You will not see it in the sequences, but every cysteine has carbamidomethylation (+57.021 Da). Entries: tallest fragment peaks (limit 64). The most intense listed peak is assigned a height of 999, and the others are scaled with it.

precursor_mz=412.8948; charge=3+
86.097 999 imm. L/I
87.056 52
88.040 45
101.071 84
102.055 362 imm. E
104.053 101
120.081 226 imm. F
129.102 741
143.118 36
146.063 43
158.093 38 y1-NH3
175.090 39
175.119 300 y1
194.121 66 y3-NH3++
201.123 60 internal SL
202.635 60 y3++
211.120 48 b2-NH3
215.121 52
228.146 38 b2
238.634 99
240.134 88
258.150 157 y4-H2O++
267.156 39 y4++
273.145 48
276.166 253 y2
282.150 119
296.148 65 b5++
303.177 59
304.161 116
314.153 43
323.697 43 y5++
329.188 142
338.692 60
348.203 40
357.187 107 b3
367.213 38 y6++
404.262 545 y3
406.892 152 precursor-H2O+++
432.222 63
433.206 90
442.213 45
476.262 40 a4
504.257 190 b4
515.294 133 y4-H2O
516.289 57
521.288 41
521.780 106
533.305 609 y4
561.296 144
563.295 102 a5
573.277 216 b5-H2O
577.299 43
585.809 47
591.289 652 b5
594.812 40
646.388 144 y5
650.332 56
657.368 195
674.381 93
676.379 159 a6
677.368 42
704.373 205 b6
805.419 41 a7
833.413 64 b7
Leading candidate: AREFSLEKTR (confident)
Intensity explained: 67% | Bond coverage: 8 of 9 | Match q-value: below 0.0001 | Source protein: Elongation factor G (fusA, P68790) | Observed mass: 1235.663 Da | Residues whose order the peaks leave open: A1-R2

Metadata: Species sampled: Staphylococcus aureus. Recorded for this sample: material: cytoplasmic proteins; method: label-free nanoLC-MS/MS. enzyme=trypsin.